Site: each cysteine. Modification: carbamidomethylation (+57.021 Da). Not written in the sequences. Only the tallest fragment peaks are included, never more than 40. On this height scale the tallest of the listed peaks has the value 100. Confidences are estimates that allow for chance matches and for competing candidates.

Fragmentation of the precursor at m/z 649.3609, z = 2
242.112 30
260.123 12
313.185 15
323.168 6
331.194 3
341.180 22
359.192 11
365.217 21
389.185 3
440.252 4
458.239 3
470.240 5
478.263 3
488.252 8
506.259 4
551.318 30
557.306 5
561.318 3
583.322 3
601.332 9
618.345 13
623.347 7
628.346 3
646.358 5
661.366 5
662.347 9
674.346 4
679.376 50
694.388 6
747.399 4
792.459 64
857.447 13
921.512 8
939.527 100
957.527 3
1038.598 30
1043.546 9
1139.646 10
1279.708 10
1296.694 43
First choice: SATVFLQSVAFK, very high
Modified residues: none
Theoretical neutral mass: 1296.7078 Da
Precursor mass error: -0.4 ppm
Bond coverage: 7 of 11
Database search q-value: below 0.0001
Measured neutral mass: 1296.707 Da
Labelled peaks:
b3-H2O: 242.112
b3: 260.123
b4-H2O: 341.180
b4: 359.192
y3: 365.217
a5: 478.263
b5-H2O: 488.252
b5: 506.259
y5: 551.318
y10-H2O 2+: 561.318
b6-H2O: 601.332
y6-H2O: 661.366
y6-NH3: 662.347
y6: 679.376
b7: 747.399
y7: 792.459
y8-H2O: 921.512
y8: 939.527
y9: 1038.598
y10: 1139.646

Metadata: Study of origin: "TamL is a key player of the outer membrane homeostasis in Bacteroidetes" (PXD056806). Sample origin: Flavobacterium johnsoniae. Experimental condition: medium: CYE medium. Peptides were produced with trypsin as the protease. Instrument: timsTOF Pro.